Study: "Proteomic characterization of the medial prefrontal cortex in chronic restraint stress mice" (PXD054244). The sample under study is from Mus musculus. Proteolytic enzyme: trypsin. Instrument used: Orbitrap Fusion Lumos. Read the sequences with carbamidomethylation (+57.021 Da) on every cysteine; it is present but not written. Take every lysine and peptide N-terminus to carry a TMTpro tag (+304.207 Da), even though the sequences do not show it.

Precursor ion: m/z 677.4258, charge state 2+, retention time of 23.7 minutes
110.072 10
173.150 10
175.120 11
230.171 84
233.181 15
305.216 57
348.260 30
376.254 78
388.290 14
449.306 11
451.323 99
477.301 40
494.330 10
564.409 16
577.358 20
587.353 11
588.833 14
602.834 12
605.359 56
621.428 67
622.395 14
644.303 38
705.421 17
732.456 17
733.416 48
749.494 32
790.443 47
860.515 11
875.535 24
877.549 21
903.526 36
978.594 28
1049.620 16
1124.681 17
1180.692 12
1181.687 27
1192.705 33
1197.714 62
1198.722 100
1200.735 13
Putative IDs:
#1 ATQQGLK: 99%
Modifications: only the fixed ones
Molecular formula: C47[13C]14H106N12[15N]4O17
Calculated monoisotopic mass: 1352.8273 Da
Mass error: +7.2 ppm
Explained intensity: 60%
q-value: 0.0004
Protein match: Fatty acid synthase (Fasn, P19096)
Protein positions: 1153-1159
Organism: Mus musculus
Measured neutral mass: 1352.837 Da
Marked peaks:
110.072 10 ?
173.150 10 ?
175.120 11 ?
230.171 84 ?
233.181 15 ?
305.216 57 tag ion
348.260 30 a1
376.254 78 b1
388.290 14 ?
449.306 11 a2
451.323 99 y1
477.301 40 b2
494.330 10 ?
564.409 16 y2
577.358 20 a3
587.353 11 b3-H2O
588.833 14 ?
602.834 12 ?
605.359 56 b3
621.428 67 y3
622.395 14 ?
644.303 38 ?
705.421 17 a4
732.456 17 y4-NH3
733.416 48 b4
749.494 32 y4
790.443 47 b5
860.515 11 y5-NH3
875.535 24 a6
877.549 21 y5
903.526 36 b6
978.594 28 y6
1049.620 16 ?
1124.681 17 ?
1180.692 12 ?
1181.687 27 ?
1192.705 33 ?
1197.714 62 ?
1198.722 100 ?
1200.735 13 ?